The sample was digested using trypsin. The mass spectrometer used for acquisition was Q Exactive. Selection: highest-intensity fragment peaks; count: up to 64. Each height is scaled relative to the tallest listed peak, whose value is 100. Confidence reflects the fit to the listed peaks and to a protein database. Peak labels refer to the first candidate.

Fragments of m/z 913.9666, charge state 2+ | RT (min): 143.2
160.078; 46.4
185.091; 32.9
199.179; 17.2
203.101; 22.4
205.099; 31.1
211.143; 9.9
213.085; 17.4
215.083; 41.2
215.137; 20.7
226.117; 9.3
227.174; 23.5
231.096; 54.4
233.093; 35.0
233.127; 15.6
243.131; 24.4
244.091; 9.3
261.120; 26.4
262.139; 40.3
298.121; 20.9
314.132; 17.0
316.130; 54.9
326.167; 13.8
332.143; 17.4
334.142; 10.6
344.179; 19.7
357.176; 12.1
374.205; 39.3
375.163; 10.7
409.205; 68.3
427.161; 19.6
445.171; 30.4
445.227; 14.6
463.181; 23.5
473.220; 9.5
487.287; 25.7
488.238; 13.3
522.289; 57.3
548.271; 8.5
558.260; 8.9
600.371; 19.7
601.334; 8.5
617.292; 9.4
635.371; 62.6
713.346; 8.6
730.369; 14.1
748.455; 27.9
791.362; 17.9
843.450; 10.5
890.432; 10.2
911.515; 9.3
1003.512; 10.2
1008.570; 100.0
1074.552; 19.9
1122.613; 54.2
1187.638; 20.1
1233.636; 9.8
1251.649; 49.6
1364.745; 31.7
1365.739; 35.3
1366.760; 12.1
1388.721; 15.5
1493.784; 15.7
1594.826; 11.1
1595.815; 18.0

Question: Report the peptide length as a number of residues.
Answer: It has 15 residues.

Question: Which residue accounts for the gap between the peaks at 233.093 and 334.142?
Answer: The gap amounts to 101.049; the matching residue is threonine (T) at residue mass 101.048.

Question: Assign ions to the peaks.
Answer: int. TT-H2O at 185.091; int. IL-CO at 199.179; int. TT at 203.101; a2 at 205.099; int. TE-H2O at 213.085; b2-H2O at 215.083; int. EL-CO at 215.137; int. IL at 227.174; int. TE at 231.096; b2 at 233.093; int. PY-CO at 233.127; int. EL at 243.131; int. EN at 244.091; int. PY at 261.120; y2 at 262.139; int. TTE-H2O at 314.132; b3-H2O at 316.130; int. TEL-H2O at 326.167; int. TTE at 332.143; b3 at 334.142; int. TEL at 344.179; int. LEN at 357.176; int. PYI at 374.205; int. NPY at 375.163; y3 at 409.205; b4-H2O at 445.171; int. TTEL at 445.227; b4 at 463.181; int. TELE at 473.220; int. PYIL at 487.287; y4 at 522.289; b5-H2O at 558.260; int. PYILL at 600.371; y5 at 635.371; y6 at 748.455; y7 at 911.515; y8 at 1008.570; y9 at 1122.613; y10-H2O at 1233.636; y10 at 1251.649; y11 at 1364.745; y11 iso1 at 1365.739; y12 at 1493.784; y13 at 1594.826

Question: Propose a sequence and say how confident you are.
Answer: MTTELENPYILLFDK
Assignment confidence: secure, 99%